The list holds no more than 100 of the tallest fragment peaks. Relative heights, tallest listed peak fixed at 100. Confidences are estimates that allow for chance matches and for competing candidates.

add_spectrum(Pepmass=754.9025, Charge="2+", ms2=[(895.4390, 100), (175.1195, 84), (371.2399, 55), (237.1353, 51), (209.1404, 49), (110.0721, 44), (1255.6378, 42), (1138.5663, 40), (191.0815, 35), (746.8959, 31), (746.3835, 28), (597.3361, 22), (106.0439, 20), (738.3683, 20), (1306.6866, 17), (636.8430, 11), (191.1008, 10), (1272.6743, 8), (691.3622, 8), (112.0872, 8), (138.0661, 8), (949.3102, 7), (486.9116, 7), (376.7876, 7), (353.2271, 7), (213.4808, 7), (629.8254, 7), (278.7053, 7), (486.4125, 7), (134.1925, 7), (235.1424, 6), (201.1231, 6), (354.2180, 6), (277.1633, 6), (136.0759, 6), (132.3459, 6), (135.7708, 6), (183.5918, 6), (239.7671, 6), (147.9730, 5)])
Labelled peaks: {"y1 +R": 175.1195, "y3 +PV": 371.2399, "y5 +PE": 597.3361, "y10": 1272.6743, "y10 2+": 636.8430, "b2 +HV": 237.1353, "b9": 1138.5663, "y3-NH3": 354.2180, "y10-NH3": 1255.6378, "b7-NH3": 895.4390, "a2": 209.1404, "precursor-NH3 2+": 746.3835, "immonium H": 110.0721, "immonium R-NH3": 112.0872, "immonium Y": 136.0759}
Ranked matches: {"HVYENLRPEPVR": 0.90}
PTMs: none | Calculated mass: 1507.7896 Da | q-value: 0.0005 | From protein: Betaine aldehyde dehydrogenase (gbsA2, A0ABY3Z0N0) | Location: 487-498 | Order not shown by the fragments: H1-V2, Y3-R7, P8-E9, P10-V11

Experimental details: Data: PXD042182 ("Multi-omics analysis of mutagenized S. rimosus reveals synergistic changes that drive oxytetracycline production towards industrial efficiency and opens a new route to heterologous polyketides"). The sample comes from Streptomyces rimosus subsp. rimosus. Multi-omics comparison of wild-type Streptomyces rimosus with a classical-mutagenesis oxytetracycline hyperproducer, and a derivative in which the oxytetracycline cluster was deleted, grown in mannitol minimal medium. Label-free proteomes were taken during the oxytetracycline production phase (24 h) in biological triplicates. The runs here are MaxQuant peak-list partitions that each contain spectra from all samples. Sample details: material: cells. Proteolysis was carried out with trypsin. Acquired on Q Exactive HF. Fragment peaks have been charge-reduced to 1+ wherever their charge could be determined.